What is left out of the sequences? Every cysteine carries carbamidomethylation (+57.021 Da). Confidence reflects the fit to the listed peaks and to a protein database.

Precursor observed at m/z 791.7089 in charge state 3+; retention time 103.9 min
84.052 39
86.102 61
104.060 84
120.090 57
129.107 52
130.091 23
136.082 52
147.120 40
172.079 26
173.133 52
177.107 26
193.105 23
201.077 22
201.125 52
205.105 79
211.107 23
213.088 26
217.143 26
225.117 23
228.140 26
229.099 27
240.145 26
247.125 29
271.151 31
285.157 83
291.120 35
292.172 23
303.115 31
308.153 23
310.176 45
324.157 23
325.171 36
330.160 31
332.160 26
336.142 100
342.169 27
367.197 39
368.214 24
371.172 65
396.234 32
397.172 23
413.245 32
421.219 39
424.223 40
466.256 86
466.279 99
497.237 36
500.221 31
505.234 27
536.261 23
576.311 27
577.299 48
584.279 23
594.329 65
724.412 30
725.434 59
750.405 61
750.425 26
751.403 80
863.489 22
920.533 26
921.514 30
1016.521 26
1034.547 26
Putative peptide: FGMISSQTNNGAMNGIGVQVGYK (confidence 99%)
Molecular formula: C101H161N29O33S2; Monoisotopic mass: 2372.1253 Da; Mass error: -8.6 ppm; Cleavages seen: 11 of 22; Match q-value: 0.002; Observed mass: 2372.105 Da
Peak labels:
336.142: b3+
466.256: y4+
285.157: int. NGI
205.105: b2+
594.329: y5+
750.405: y7+
577.299: y5-NH3+
310.176: y2+
367.197: y3+
303.115: int. MNG
1034.547: y10+
177.107: a2+
332.160: int. MIS
920.533: y9+
130.091: y1-NH3+
225.117: y4-NH3++
308.153: a3+
536.261: b5+
863.489: y8+

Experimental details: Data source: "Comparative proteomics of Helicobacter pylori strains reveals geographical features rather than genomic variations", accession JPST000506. The protease used was trypsin.